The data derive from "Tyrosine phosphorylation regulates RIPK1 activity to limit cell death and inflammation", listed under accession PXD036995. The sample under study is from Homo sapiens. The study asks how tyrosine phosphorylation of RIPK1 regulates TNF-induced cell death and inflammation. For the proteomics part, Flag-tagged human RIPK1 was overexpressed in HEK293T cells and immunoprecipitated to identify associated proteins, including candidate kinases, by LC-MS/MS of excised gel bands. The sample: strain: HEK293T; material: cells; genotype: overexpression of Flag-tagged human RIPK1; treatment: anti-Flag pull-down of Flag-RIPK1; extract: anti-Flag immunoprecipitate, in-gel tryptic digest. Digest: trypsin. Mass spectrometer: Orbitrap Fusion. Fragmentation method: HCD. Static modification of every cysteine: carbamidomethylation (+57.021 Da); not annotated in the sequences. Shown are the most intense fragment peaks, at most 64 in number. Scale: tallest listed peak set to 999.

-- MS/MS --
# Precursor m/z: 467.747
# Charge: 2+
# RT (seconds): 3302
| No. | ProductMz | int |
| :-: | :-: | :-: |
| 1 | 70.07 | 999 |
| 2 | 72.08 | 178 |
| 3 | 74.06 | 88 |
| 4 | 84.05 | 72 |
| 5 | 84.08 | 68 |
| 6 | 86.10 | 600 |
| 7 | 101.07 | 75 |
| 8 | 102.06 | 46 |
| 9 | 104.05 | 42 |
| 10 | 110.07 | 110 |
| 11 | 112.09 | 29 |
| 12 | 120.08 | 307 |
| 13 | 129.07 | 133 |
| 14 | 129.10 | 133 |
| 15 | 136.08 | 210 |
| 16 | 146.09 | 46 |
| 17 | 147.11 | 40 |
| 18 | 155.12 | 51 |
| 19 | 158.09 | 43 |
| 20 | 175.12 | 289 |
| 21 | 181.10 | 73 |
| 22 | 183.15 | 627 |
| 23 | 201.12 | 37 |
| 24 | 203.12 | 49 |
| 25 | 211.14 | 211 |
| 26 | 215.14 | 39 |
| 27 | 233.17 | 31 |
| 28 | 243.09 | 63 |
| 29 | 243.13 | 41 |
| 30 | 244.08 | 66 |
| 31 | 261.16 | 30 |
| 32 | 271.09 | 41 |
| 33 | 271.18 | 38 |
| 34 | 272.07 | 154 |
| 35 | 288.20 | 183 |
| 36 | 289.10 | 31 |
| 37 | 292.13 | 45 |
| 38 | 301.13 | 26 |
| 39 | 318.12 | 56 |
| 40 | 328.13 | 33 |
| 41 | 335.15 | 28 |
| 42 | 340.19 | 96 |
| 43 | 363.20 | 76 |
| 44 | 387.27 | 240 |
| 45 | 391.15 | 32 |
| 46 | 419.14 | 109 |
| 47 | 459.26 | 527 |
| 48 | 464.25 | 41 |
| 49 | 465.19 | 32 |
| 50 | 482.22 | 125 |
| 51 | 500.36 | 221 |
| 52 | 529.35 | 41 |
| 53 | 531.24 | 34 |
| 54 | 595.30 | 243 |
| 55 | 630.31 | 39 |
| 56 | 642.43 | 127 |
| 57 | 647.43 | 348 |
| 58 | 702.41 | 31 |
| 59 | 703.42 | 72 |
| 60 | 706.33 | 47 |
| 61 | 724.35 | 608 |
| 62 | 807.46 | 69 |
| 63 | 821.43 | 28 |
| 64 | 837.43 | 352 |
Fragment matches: 70.07: imm P, 84.05: imm E-18, 86.10: imm L/I, 102.06: imm E, 112.09: imm R-17, 120.08: imm F, 158.09: y1-17, 175.12: y1, 183.15: a2, 211.14: b2, 215.14: LE-28 internal, 233.17: LF-28 internal, 243.13: LE internal, 261.16: LF internal, 318.12: y2-17, 335.15: y2, 340.19: b3, 465.19: y3-17, 482.22: y3, 595.30: y4, 706.33: y5-18, 724.35: y5, 837.43: y6
Best match: PLELFCR
Match probability: 99%
Lower-ranked matches: -
Mods: only the fixed ones; Calculated monoisotopic mass: 933.4742 Da; Bond coverage: 6 of 6; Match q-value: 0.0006; Order not shown by the fragments: none